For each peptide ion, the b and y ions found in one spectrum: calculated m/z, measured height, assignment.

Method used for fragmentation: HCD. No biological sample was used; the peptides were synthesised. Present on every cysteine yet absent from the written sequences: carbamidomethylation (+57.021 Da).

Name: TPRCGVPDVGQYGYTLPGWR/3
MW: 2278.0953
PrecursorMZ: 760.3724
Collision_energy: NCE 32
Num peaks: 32
175.119 110 y1
199.108 20 b2
258.140 70 y4 2+
336.168 20 b6 2+
355.209 20 b3
361.198 20 y2
384.695 10 b7 2+
418.220 70 y3
442.208 140 b8 2+
491.742 110 b9 2+
515.273 769 y4
520.253 60 b10 2+
572.261 50 b5
584.282 80 b11 2+
628.357 200 y5
665.814 40 b12 2+
671.329 759 b6
694.325 30 b13 2+
729.404 460 y6
768.382 10 b7
804.894 20 y14 2+
883.409 589 b8
892.468 260 y7
949.489 999 y8
982.477 140 b9
1039.499 190 b10
1112.552 470 y9
1167.557 200 b11
1240.611 40 y10
1297.632 140 y11
1330.621 20 b12
1387.642 30 b13

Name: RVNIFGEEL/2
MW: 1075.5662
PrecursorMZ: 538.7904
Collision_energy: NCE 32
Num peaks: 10
132.102 410 y1
261.145 70 y2
315.690 20 b5 2+
344.200 10 b6 2+
370.220 100 b3
483.304 390 b4
630.372 539 b5
687.394 410 b6
816.436 999 b7
945.479 629 b8

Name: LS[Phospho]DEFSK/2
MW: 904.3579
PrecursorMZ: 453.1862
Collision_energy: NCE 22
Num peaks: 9
147.113 150 y1
234.145 270 y2
281.090 200 b2
381.213 210 y3
396.117 30 b3
510.256 250 y4
525.159 40 b4
625.283 519 y5
792.281 999 y6

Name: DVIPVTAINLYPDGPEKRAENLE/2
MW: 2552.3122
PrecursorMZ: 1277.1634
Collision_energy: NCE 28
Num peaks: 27
215.103 120 b2
328.187 70 b3
425.239 50 b4
524.308 10 b5
625.356 20 b6
696.393 120 b7
731.368 30 y6
809.477 110 b8
859.463 40 y7
872.929 30 y15 2+
923.520 60 b9
929.471 30 y16 2+
964.989 40 y17 2+
990.033 20 b18 2+
1015.513 100 y18 2+
1036.604 150 b10
1085.559 20 y9
1090.073 40 b20 2+
1113.574 999 y20 2+
1142.580 410 y10
1170.116 110 y21 2+
1199.667 90 b11
1219.650 90 y22 2+
1257.607 10 y11
1354.660 200 y12
1411.747 10 b13
1517.723 20 y13

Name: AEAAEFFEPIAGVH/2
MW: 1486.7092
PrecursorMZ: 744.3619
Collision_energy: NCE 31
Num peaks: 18
156.077 240 y1
201.087 799 b2
255.145 70 y2
272.124 999 b3
312.167 230 y3
343.161 260 b4
383.204 290 y4
472.204 130 b5
496.288 40 y5
593.341 849 y6
619.272 70 b6
722.383 230 y7
766.341 20 b7
869.452 390 y8
1016.520 400 y9
1145.563 190 y10
1216.600 90 y11
1287.637 60 y12

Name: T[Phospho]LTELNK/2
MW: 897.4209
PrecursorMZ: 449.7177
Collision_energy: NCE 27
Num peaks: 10
147.113 549 y1
261.156 360 y2
295.105 70 b2
302.669 10 y5 2+
359.211 70 y6 2+
374.240 430 y3
396.153 10 b3
503.282 240 y4
604.330 999 y5
717.414 270 y6

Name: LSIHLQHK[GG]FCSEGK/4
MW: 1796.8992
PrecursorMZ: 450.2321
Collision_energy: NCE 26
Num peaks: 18
147.113 20 y1
201.123 50 b2
204.134 80 y2
420.209 40 y4
449.887 10 y10 3+
451.266 20 b4
485.227 40 y7 2+
495.574 280 y11 3+
532.265 10 b12 3+
533.268 160 y12 3+
553.756 30 y8 2+
562.279 999 y13 3+
580.240 60 y5
617.785 20 y9 2+
674.327 120 y10 2+
727.308 60 y6
742.857 170 y11 2+
969.446 20 y7

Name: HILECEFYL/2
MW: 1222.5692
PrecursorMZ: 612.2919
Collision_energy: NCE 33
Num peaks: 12
132.102 170 y1
247.142 10 b4 2+
251.150 190 b2
295.165 370 y2
327.157 40 b5 2+
364.234 100 b3
391.679 20 b6 2+
493.277 270 b4
653.308 210 b5
782.350 999 b6
929.419 619 b7
1092.482 70 b8

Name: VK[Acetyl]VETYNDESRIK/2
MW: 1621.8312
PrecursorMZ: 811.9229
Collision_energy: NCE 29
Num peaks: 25
147.113 20 y1
260.197 20 y2
270.181 999 b2
369.250 270 b3
416.298 10 y3
498.292 80 b4
503.330 100 y4
563.280 10 y9 2+
599.340 40 b5
627.802 10 y10 2+
632.373 100 y5
677.336 150 y11 2+
682.328 70 b11 2+
738.870 10 b12 2+
747.400 90 y6
762.403 340 b6
861.442 170 y7
991.473 10 b8
1024.506 230 y8
1125.553 360 y9
1207.548 20 b10
1254.596 589 y10
1353.664 769 y11
1363.649 20 b11
1476.733 20 b12

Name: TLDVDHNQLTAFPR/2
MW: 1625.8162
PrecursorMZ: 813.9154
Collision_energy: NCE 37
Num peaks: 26
175.119 300 y1
215.139 539 b2
272.172 500 y2
330.166 749 b3
419.240 240 y3
429.234 30 b4
462.215 20 b8 2+
490.277 250 y4
542.288 270 y9 2+
544.261 50 b5
591.325 519 y5
599.802 110 y10 2+
649.336 70 y11 2+
681.320 120 b6
704.409 440 y6
706.849 120 y12 2+
795.363 100 b7
832.468 519 y7
923.422 110 b8
946.510 999 y8
1036.506 30 b9
1083.569 599 y9
1198.596 420 y10
1208.591 50 b11
1297.665 90 y11
1412.692 190 y12

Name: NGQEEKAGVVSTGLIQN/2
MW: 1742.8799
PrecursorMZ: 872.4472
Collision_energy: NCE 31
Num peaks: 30
133.061 80 y1
172.072 40 b2
261.119 999 y2
300.130 220 b3
374.203 280 y3
429.173 150 b4
457.222 20 b9 2+
487.287 10 y4
506.757 90 b10 2+
544.309 50 y5
550.273 90 b11 2+
558.215 150 b5
629.307 210 b13 2+
685.849 60 b14 2+
686.310 90 b6
732.389 90 y7
742.391 40 b15 2+
757.348 240 b7
814.369 130 b8
831.457 50 y8
913.437 360 b9
1012.506 370 b10
1099.538 100 b11
1186.679 40 y12
1200.585 70 b12
1257.607 190 b13
1315.722 30 y13
1370.691 290 b14
1444.764 40 y14
1483.775 190 b15

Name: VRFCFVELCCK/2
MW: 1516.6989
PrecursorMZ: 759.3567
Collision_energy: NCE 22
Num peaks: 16
147.113 190 y1
256.177 170 b2
307.143 999 y2
467.174 719 y3
558.238 120 y8 2+
580.258 919 y4
686.304 120 b10 2+
709.301 509 y5
710.344 120 b5
809.413 719 b6
938.455 939 b7
955.438 110 y7
1051.539 769 b8
1211.570 689 b9
1262.537 280 y9
1371.601 400 b10

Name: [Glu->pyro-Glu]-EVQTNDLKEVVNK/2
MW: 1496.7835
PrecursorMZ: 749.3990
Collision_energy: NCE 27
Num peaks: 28
147.113 290 y1
211.108 90 b2
261.156 999 y2
339.166 589 b3
360.224 480 y3
440.214 220 b4
459.293 290 y4
472.774 20 y8 2+
520.256 50 b9 2+
529.796 120 y9 2+
554.257 50 b5
569.791 30 b10 2+
580.320 330 y10 2+
588.335 280 y5
644.349 220 y11 2+
669.284 450 b6
693.883 10 y12 2+
716.430 260 y6
782.368 180 b7
829.514 300 y7
944.541 220 y8
1039.505 330 b9
1058.584 230 y9
1138.574 360 b10
1159.632 250 y10
1237.642 270 b11
1287.690 10 y11
1351.685 100 b12

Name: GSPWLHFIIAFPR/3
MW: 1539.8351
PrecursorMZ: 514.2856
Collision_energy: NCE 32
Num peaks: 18
145.061 170 b2
175.119 80 y1
272.172 170 y2
302.184 40 y5 2+
419.240 270 y3
432.261 30 y7 2+
490.277 829 y4
500.790 290 y8 2+
557.332 120 y9 2+
603.361 999 y5
650.372 200 y10 2+
698.898 400 y11 2+
716.445 360 y6
825.404 30 b7
863.514 330 y7
938.488 30 b8
1000.573 250 y8
1113.657 110 y9